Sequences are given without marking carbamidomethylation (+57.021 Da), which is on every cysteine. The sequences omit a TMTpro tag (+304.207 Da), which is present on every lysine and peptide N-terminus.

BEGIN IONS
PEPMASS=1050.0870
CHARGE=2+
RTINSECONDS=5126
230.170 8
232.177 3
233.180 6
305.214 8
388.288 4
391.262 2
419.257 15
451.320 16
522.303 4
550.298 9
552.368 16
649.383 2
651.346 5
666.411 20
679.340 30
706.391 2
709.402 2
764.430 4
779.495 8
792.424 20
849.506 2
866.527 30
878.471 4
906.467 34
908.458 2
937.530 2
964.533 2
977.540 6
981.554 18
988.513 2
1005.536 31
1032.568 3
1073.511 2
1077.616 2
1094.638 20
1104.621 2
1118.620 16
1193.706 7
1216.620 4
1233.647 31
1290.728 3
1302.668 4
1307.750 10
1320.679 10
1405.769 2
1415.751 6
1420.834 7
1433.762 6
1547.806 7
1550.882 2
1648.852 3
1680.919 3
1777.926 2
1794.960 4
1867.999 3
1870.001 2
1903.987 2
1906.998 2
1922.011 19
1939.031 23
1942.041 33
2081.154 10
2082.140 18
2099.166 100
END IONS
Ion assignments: 451.320 (y1), 552.368 (y2), 666.411 (y3), 779.495 (y4), 866.527 (y5), 981.554 (y6), 1094.638 (y7), 1193.706 (y8), 1307.750 (y9), 1420.834 (y10), 1680.919 (y12), 419.257 (b1), 550.298 (b2), 679.340 (b3), 792.424 (b4), 906.467 (b5), 1005.536 (b6), 1118.620 (b7), 1233.647 (b8), 1320.679 (b9), 1433.762 (b10), 1547.806 (b11), 1648.852 (b12), 649.383 (y3-NH3), 849.506 (y5-NH3), 964.533 (y6-NH3), 1077.616 (y7-NH3), 1290.728 (y9-NH3), 988.513 (b6-NH3), 1216.620 (b8-NH3), 1302.668 (b9-H2O), 1415.751 (b10-H2O), 391.262 (a1), 522.303 (a2), 651.346 (a3), 764.430 (a4), 878.471 (a5), 977.540 (a6), 1405.769 (a10), 2099.166 (parent), 305.214 (intact tag)
Candidate: NMELNVLDSLNTK, probability 99%
Modified residues: only the fixed ones | Elemental formula: C78[13C]14H157N19[15N]4O29S | Calculated monoisotopic mass: 2098.1589 Da | Precursor error: +0.2 ppm | Bond coverage: 12 of 12 | Protein's organism: Rattus norvegicus | Neutral mass: 2098.159 Da

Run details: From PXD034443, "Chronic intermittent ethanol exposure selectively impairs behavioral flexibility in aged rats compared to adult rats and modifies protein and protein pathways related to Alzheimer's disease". The material is from Rattus norvegicus. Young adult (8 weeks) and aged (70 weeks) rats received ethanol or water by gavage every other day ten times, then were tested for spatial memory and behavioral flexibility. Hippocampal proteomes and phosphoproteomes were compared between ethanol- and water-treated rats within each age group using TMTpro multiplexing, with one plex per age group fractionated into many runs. Sample conditions: material: hippocampus; time: aged (70 weeks old at start); tmt mix: ethanol gavage and water gavage rats; fraction: 7. The peptides result from digestion with trypsin. MS/MS acquired on Q Exactive HF.